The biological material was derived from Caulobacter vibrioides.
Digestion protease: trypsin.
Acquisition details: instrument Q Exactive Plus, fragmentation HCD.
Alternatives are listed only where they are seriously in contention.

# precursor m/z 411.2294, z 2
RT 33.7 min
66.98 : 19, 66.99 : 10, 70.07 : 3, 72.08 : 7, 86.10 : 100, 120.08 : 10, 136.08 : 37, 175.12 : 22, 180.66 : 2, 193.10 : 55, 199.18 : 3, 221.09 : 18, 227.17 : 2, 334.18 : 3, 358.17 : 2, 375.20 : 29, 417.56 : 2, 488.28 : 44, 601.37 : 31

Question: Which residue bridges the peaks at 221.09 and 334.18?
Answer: Observed difference: 113.09. Matching residue: leucine or isoleucine (L/I). Residue mass: 113.08.

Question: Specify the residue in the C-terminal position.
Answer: R (arginine).

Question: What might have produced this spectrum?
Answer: GYILAER (confidence 98%)

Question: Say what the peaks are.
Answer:
175.12  y1
375.20  y3
488.28  y4
601.37  y5
221.09  b2
334.18  b3
358.17  y3-NH3
193.10  a2
199.18  internal IL-CO
227.17  internal IL
86.10  imm. L/I
136.08  imm. Y

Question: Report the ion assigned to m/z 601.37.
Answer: m/z 601.37, ion y5, the last 5 residues (ILAER), charge 1+.